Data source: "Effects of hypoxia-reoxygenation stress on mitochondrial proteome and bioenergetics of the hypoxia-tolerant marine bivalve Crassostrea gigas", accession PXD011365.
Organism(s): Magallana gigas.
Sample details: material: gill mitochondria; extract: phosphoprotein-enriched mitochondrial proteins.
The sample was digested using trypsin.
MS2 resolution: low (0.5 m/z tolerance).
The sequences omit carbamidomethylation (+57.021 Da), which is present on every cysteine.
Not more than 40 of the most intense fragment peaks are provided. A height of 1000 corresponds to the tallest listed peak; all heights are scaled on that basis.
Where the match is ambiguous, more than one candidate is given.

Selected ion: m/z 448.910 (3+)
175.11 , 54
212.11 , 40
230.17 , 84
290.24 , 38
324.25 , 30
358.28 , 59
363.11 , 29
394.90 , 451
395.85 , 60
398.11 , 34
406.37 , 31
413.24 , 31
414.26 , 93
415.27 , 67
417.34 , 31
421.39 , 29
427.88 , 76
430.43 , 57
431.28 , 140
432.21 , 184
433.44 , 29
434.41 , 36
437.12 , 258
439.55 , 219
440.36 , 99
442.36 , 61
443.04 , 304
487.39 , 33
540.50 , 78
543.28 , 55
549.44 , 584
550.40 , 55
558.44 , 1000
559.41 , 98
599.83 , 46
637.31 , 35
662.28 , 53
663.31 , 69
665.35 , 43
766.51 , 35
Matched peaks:
665.35: y5
766.51: y6
558.44: y9^2
230.17: b2
442.36: b4
290.24: b5^2
543.28: b9^2
599.83: b10^2
549.44: y9-18^2
212.11: b2-18
662.28: b6-18
414.26: a4
443.04: prec-18^3
Assignment: TKPDHTYEIIK (99%)
Modified residues: none; Monoisotopic mass: 1343.7085 Da; Matched intensity: 51%; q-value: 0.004; Precursor neutral mass: 1343.708 Da